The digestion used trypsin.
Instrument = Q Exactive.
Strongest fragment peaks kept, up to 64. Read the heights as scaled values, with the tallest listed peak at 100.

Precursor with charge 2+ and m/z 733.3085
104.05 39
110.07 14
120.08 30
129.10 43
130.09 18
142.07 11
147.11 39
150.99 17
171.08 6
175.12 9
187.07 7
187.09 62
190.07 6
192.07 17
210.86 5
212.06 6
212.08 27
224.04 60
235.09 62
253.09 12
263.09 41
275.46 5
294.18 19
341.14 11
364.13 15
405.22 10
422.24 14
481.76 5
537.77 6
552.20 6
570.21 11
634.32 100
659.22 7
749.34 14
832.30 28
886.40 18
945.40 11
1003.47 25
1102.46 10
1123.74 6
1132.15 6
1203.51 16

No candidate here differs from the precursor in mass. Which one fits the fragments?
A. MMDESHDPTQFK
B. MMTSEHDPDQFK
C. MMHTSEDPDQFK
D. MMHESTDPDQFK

Candidate B.

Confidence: firm, 99%
Ion assignments: 147.11 [y(1)] | 294.18 [y(2)] | 422.24 [y(3)] | 634.32 [y(5)] | 749.34 [y(6)] | 886.40 [y(7)] | 1203.51 [y(10)] | 263.09 [b(2)] | 364.13 [b(3)] | 832.30 [b(7)] | 129.10 [y(1)-H2O] | 130.09 [y(1)-NH3] | 405.22 [y(3)-NH3] | 235.09 [a(2)] | 253.09 [HD internal] | 341.14 [PDQ internal] | 104.05 [Imm-M] | 110.07 [Imm-H] | 120.08 [Imm-F]